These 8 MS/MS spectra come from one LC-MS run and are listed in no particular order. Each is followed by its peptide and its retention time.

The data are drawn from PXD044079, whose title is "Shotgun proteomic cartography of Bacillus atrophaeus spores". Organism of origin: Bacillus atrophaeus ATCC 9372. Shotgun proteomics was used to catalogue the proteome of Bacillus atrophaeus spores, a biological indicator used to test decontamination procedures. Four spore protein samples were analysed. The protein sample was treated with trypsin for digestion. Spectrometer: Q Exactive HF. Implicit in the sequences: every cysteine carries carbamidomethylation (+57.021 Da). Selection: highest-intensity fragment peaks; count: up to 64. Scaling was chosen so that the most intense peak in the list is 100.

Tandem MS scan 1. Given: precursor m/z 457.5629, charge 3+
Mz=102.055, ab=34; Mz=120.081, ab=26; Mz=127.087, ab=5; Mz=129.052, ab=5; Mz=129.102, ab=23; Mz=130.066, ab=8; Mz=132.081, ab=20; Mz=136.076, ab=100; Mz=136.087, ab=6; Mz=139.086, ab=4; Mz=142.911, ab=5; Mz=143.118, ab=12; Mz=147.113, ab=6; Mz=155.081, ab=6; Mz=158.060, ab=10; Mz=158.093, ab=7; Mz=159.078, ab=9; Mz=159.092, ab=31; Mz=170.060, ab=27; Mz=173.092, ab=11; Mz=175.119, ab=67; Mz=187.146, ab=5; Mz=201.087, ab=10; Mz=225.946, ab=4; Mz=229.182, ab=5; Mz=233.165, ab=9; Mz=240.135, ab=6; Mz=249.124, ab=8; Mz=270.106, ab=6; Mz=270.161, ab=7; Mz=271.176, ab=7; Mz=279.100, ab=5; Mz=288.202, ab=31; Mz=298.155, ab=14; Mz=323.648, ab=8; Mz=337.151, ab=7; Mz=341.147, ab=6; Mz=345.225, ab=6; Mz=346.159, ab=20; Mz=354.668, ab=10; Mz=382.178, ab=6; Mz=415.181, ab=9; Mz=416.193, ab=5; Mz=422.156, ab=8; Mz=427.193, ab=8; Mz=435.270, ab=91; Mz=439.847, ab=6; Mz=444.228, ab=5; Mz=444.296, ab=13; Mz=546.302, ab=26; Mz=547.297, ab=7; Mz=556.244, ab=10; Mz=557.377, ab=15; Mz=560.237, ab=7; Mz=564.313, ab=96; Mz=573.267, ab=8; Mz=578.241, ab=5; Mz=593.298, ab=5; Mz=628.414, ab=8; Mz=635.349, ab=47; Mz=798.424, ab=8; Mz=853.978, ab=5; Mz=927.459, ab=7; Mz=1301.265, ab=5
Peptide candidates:
1) WKEEYAEFIR - firm
Marked peaks: 175.119: y1, 288.202: y2, 435.270: y3, 564.313: y4, 635.349: y5, 798.424: y6, 927.459: y7, 158.093: b2++, 444.228: b3, 573.267: b4, 271.176: y2-NH3, 546.302: y4-H2O, 298.155: b2-NH3, 427.193: b3-NH3, 556.244: b4-NH3, 173.092: AE-CO internal, 201.087: AE internal, 422.156: EEY internal, 102.055: Imm-E, 120.081: Imm-F, 136.076: Imm-Y, 159.092: Imm-W
RT (min): 74.6

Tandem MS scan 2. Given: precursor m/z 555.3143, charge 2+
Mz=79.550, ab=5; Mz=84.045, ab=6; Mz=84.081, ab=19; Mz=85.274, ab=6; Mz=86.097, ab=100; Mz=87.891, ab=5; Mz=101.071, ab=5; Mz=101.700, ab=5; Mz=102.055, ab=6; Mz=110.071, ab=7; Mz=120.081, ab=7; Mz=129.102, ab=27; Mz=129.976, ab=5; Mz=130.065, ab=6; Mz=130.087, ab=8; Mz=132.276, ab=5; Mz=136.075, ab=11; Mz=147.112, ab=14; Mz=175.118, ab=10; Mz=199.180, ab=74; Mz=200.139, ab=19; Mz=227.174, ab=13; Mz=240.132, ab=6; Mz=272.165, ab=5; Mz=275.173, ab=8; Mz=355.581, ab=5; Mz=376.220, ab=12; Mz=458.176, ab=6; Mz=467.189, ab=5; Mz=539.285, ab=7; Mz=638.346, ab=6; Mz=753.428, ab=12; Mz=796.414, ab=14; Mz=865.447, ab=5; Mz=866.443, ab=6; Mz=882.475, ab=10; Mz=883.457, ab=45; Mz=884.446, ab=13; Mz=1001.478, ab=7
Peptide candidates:
1) LISGTVYTQK - firm
Marked peaks: 147.112: y1, 275.173: y2, 376.220: y3, 539.285: y4, 638.346: y5, 796.414: y7, 883.457: y8, 227.174: b2, 129.102: y1-H2O, 130.087: y1-NH3, 865.447: y8-H2O, 199.180: a2, 84.045: Imm-Q-NH3, 84.081: Imm-K-NH3, 86.097: Imm-L/I, 101.071: Imm-Q, 136.075: Imm-Y
RT (min): 47.8

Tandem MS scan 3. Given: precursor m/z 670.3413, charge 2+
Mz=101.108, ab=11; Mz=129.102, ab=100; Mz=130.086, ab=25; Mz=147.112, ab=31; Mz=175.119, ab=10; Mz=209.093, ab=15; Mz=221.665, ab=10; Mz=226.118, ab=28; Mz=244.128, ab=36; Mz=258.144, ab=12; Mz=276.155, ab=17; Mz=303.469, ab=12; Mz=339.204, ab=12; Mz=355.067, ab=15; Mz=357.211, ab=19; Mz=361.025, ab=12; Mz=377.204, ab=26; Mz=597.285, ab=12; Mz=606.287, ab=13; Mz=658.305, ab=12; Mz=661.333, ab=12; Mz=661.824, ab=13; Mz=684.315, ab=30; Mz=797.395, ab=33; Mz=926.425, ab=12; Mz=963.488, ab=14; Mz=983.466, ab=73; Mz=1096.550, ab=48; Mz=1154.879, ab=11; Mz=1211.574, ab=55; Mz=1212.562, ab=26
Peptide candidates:
1) KDIGELSGYTEK - firm
Marked peaks: 147.112: y1, 276.155: y2, 377.204: y3, 597.285: y5, 684.315: y6, 797.395: y7, 983.466: y9, 1096.550: y10, 1211.574: y11, 606.287: y11++, 244.128: b2, 357.211: b3, 129.102: y1-H2O, 130.086: y1-NH3, 258.144: y2-H2O, 226.118: b2-H2O, 339.204: b3-H2O, 101.108: a1, 661.333: precursor-H2O++, 661.824: precursor-NH3++
RT (min): 46.8

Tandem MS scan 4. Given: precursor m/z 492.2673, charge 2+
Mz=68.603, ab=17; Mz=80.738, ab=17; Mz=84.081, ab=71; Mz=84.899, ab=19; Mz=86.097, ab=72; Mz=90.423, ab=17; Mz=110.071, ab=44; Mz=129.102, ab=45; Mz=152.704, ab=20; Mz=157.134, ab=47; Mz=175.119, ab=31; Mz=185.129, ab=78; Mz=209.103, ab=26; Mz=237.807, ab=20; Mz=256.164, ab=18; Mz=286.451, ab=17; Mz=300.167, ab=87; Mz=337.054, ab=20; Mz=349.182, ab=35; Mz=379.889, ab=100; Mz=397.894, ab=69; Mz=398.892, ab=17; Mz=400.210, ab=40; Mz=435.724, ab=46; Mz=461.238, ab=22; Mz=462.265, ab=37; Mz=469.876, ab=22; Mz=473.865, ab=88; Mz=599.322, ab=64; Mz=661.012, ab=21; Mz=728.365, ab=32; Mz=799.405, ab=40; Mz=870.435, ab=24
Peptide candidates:
1) LAAEHLSSR - firm
Marked peaks: 175.119: y1, 349.182: y3, 462.265: y4, 599.322: y5, 300.167: y5++, 728.365: y6, 799.405: y7, 400.210: y7++, 870.435: y8, 435.724: y8++, 185.129: b2, 256.164: b3, 157.134: a2, 86.097: Imm-L/I, 110.071: Imm-H
RT (min): 21.2

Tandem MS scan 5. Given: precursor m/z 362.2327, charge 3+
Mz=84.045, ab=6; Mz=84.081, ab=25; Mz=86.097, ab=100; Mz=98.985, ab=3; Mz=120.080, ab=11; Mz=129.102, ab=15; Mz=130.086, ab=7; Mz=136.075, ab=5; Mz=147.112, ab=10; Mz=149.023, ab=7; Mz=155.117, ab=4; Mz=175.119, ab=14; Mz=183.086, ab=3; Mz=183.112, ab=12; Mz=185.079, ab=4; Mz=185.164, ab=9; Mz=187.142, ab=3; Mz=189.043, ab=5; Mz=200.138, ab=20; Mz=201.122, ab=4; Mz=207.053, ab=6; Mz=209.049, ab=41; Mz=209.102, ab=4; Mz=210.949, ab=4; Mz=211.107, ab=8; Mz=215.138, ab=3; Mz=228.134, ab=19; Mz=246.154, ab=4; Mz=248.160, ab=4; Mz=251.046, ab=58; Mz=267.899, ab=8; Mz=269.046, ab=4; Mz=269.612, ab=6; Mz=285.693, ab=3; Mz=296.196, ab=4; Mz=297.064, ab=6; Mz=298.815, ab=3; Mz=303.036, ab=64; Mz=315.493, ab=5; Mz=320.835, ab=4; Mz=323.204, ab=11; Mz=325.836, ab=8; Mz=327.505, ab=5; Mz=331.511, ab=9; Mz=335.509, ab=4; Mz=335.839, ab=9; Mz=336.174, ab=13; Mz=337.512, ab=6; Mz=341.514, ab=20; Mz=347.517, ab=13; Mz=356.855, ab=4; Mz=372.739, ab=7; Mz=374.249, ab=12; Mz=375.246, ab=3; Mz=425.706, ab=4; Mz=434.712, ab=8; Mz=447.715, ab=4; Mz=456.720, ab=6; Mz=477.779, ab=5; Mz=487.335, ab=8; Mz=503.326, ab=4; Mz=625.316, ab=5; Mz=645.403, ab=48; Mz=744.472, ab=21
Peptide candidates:
1) LNIVGTLAKR - firm
Marked peaks: 175.119: y1, 374.249: y3, 487.335: y4, 645.403: y6, 323.204: y6++, 744.472: y7, 372.739: y7++, 228.134: b2, 285.693: y5-H2O++, 211.107: b2-NH3, 200.138: a2, 84.081: Imm-K-NH3, 86.097: Imm-L/I
RT (min): 60.1

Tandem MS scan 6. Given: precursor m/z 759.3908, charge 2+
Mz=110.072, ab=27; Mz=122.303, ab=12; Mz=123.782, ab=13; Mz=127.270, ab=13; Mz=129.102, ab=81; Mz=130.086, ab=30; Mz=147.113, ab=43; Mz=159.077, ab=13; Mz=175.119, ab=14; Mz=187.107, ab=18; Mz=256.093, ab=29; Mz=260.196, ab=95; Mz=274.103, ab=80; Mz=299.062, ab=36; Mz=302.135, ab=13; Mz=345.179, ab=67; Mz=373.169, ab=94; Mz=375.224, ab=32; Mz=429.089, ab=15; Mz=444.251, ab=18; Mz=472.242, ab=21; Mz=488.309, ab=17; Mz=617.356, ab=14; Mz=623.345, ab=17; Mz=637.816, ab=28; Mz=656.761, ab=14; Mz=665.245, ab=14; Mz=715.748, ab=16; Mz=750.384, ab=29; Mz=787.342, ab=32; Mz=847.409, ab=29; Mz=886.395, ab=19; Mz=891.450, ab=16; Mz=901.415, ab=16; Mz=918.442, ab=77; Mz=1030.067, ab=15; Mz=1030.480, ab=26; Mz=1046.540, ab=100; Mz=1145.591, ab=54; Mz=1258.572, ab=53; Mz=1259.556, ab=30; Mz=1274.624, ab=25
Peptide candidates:
1) ASDVVKADDELDLK - firm
Marked peaks: 147.113: y1, 260.196: y2, 375.224: y3, 488.309: y4, 617.356: y5, 847.409: y7, 918.442: y8, 1046.540: y9, 1145.591: y10, 159.077: b2, 274.103: b3, 373.169: b4, 472.242: b5, 901.415: b9, 1030.480: b10, 1258.572: b12, 129.102: y1-H2O, 130.086: y1-NH3, 256.093: b3-H2O, 345.179: a4, 750.384: precursor-H2O++, 302.135: SDV internal
RT (min): 59.5

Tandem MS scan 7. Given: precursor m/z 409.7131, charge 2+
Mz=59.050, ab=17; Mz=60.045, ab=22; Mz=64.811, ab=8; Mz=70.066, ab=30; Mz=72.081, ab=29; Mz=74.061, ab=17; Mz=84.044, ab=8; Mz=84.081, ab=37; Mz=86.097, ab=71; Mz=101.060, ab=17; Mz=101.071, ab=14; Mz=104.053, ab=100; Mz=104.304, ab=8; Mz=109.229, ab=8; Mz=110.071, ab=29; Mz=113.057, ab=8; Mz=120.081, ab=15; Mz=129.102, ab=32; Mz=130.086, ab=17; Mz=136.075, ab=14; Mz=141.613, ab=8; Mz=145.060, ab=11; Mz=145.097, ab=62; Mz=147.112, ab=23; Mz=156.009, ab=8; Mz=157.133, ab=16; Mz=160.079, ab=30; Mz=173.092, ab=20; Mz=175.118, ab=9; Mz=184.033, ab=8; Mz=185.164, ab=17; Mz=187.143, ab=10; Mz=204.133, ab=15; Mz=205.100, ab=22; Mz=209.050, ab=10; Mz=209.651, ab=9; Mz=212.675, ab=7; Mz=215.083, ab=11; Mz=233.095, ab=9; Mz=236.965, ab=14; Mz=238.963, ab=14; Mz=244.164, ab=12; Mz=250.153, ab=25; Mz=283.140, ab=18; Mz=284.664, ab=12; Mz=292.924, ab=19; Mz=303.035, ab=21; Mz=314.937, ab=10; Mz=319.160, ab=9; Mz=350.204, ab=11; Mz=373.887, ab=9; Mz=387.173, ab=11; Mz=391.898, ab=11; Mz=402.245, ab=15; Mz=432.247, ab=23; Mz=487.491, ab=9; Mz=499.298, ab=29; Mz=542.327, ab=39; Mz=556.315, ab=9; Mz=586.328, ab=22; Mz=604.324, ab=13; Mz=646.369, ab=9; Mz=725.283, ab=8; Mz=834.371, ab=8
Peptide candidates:
1) MTSPGIGR - firm
Marked peaks: 175.118: y1, 402.245: y4, 499.298: y5, 250.153: y5++, 586.328: y6, 233.095: b2, 284.664: y6-H2O++, 215.083: b2-H2O, 205.100: a2, 60.045: Imm-S, 70.066: Imm-P, 74.061: Imm-T, 86.097: Imm-L/I, 104.053: Imm-M
RT (min): 33.1

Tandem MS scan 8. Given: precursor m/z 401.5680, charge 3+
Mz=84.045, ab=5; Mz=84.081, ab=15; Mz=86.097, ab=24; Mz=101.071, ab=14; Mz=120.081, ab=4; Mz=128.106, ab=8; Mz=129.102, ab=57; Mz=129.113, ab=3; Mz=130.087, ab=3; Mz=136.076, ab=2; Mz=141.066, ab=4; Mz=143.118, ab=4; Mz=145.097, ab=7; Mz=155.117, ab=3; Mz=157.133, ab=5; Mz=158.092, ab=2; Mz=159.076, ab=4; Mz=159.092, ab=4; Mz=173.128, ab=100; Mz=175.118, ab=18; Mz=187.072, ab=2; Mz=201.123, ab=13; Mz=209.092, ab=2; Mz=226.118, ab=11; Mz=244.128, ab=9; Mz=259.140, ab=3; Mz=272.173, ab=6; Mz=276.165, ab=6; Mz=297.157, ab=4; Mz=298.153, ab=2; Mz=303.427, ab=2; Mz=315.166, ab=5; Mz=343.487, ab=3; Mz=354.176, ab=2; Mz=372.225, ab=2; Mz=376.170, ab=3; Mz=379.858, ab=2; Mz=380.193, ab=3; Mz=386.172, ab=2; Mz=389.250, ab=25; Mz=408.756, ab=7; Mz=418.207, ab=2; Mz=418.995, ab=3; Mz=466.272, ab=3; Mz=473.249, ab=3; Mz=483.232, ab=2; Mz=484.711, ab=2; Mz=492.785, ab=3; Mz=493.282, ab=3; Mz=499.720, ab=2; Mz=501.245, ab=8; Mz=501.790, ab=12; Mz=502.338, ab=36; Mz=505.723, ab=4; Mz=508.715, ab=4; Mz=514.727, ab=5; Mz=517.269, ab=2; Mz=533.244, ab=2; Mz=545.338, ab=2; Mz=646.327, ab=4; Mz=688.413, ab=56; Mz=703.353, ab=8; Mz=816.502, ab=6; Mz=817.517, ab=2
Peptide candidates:
1) TVADKWILTR - firm
Marked peaks: 175.118: y1, 276.165: y2, 389.250: y3, 502.338: y4, 688.413: y5, 816.502: y6, 408.756: y6++, 466.272: y7++, 501.790: y8++, 201.123: b2, 158.092: y1-NH3, 259.140: y2-NH3, 372.225: y3-NH3, 492.785: y8-H2O++, 493.282: y8-NH3++, 173.128: a2, 159.076: AD-CO internal, 187.072: AD internal, 244.128: DK internal, 315.166: ADK internal, 501.245: ADKW internal, 84.081: Imm-K-NH3, 86.097: Imm-L/I, 129.113: Imm-R, 159.092: Imm-W
RT (min): 66.9